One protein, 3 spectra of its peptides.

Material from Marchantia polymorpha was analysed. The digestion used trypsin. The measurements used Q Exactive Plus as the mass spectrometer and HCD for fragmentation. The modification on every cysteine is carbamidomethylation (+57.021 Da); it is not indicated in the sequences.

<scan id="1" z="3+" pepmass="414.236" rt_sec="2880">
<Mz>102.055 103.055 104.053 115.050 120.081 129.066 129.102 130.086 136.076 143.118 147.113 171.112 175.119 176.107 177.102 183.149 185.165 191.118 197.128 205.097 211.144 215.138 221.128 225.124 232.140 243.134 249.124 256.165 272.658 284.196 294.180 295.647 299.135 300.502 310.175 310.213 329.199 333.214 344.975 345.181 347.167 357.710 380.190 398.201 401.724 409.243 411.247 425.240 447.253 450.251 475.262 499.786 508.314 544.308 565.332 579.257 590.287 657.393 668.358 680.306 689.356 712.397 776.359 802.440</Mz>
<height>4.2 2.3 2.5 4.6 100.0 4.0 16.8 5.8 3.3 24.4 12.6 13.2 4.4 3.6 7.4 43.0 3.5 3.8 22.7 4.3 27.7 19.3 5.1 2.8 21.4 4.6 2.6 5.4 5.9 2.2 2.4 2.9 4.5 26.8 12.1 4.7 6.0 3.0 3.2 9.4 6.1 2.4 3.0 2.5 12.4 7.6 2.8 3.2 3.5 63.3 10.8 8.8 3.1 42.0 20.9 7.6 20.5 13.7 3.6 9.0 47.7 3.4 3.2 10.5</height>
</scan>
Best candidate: EIVPIVDKDGR
P(correct): 0.99
Peak labels: a1+ 102.055, y1+ 175.119, a2+ 215.138, b2-H2O+ 225.124, y2+ 232.140, b2+ 243.134, y5++ 295.647, y8+++ 300.502, internal IVP 310.213, y6++ 345.181, y3+ 347.167, y7++ 401.724, internal PIVD 425.240, y8++ 450.251, y4+ 475.262, y9++ 499.786, y5+ 590.287, internal PIVDKD 668.358, y6+ 689.356, y7+ 802.440

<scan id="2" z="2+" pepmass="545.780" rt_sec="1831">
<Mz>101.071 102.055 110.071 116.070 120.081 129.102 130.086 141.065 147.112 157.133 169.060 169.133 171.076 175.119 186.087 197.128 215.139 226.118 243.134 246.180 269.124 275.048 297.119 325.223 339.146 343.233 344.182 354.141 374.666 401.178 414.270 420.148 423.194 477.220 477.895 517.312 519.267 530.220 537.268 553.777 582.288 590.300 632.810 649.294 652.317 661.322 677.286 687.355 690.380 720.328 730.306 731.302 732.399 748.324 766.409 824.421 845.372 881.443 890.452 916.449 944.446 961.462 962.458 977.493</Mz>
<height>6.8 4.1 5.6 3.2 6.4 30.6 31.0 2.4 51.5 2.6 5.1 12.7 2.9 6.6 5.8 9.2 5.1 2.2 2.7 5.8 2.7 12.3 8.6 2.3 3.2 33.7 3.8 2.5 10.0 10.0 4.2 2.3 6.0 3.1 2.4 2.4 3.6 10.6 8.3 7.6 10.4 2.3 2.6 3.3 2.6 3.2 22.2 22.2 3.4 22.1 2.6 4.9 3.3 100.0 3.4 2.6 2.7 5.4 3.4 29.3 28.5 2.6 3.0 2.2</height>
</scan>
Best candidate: REDEFAPVK
P(correct): 0.99
Peak labels: imm E 102.055, imm F 120.081, y1-H2O+ 129.102, y1-NH3+ 130.086, y1+ 147.112, internal PV-CO 169.133, internal PV 197.128, y2+ 246.180, b2-NH3+ 269.124, y3-H2O+ 325.223, b5++ 339.146, y3+ 343.233, b6++ 374.666, b3+ 401.178, y4+ 414.270, b7++ 423.194, b4+ 530.220, parent-NH3++ 537.268, a5+ 649.294, b5+ 677.286, y6+ 690.380, a6+ 720.328, b6-NH3+ 731.302, b6+ 748.324, b7+ 845.372, a8+ 916.449, b8+ 944.446

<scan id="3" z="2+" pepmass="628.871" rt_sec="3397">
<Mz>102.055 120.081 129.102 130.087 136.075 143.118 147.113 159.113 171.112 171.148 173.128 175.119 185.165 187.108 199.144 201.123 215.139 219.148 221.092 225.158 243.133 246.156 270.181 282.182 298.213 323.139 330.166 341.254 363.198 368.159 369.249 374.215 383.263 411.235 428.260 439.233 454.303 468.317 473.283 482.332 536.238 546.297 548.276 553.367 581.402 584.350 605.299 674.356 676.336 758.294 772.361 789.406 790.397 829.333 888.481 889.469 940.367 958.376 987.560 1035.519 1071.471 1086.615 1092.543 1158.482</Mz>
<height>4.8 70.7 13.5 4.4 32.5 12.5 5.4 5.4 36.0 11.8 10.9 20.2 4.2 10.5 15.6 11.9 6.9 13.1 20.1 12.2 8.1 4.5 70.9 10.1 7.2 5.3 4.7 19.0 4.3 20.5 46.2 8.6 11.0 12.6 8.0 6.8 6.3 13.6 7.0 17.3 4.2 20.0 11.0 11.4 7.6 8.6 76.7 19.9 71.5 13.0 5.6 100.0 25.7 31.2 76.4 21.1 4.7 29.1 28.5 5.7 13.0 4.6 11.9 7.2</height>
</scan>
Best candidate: VAVVVLAGGQSTR
P(correct): 0.99
Peak labels: a2+ 143.118, b2+ 171.112, internal VV-CO 171.148, y1+ 175.119, internal VV 199.144, b3+ 270.181, internal VVV 298.213, a4+ 341.254, y3+ 363.198, b4+ 369.249, internal VVLA 383.263, b5+ 468.317, y5+ 548.276, b6+ 581.402, y6+ 605.299, y7+ 676.336, y9+ 888.481, y10+ 987.560, y11+ 1086.615

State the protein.
RimM N-terminal domain-containing protein (AXG93_154s1740, A0A176VIJ4).

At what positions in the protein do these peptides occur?
EIVPIVDKDGR (257-267), VAVVVLAGGQSTR (419-431), REDEFAPVK (750-758).

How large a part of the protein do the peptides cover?
They cover 33 of 829 residues (4%).